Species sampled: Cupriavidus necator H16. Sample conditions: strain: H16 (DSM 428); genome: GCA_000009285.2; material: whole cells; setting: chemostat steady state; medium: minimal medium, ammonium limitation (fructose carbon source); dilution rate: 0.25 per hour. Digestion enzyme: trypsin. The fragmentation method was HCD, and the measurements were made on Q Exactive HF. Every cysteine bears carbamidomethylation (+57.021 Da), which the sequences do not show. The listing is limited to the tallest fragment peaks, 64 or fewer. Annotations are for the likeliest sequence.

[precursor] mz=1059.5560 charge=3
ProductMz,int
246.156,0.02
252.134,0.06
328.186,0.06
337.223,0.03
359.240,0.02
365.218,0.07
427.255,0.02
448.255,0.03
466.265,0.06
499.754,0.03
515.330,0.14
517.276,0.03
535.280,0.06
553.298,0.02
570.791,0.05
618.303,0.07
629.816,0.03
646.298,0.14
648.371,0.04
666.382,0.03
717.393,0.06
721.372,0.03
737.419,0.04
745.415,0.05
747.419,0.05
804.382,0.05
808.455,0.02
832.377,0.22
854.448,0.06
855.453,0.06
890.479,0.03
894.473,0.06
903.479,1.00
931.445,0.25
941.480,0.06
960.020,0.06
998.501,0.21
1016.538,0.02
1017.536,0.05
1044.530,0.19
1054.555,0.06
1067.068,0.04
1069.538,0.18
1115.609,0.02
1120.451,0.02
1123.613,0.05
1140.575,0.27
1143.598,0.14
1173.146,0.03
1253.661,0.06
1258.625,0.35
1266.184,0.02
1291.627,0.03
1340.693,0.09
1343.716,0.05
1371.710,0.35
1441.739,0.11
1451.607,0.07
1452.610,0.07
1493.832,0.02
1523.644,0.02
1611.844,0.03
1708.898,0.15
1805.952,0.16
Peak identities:
y2 +AR 246.16
y3 +I 359.24
y5 +GV 515.33
y7 +SD 717.39
y8 +H 854.45
y9 +S 941.48
y10 +G 998.50
y10^2 499.75
y11 +A 1069.54
y12 +A 1140.58
y12^2 570.79
y13 +I 1253.66
y14 +S 1340.69
y15 +T 1441.74
y15^2 721.37
y17 +GL 1611.84
y18 +P 1708.90
y19 +P 1805.95
y19^2 903.48
y20^2 +I 960.02
y21^2 +D 1017.54
y22^2 +V 1067.07
y23^2 +L 1123.61
y24^2 +V 1173.15
y25^2 +W 1266.18
b5 646.30
b6 +W 832.38
b7 +V 931.45
b8 +L 1044.53
b9 +V 1143.60
b10 +D 1258.63
b10^2 629.82
b11 +I 1371.71
b19^2 1054.56
y19-18^2 894.47
a5 618.30
a6 804.38
a8 1016.54
a9 1115.61
a11 1343.72
int. PPG 252.13
int. LVD 328.19
int. IPPG 365.22
int. VLVD 427.26
int. PPGLT 466.27
int. PPGLTS 553.30
y8 iso1 855.45
Possible identities:
- VDFFHWVLVDIPPGLTSIAAGSHSDGVIAR	99%
Molecular formula: C147H222N38O41
Error: +0.2 ppm
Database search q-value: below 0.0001
Source protein: Phospholipid-binding protein (H16_A0492, Q0KEC9)
Organism: Cupriavidus necator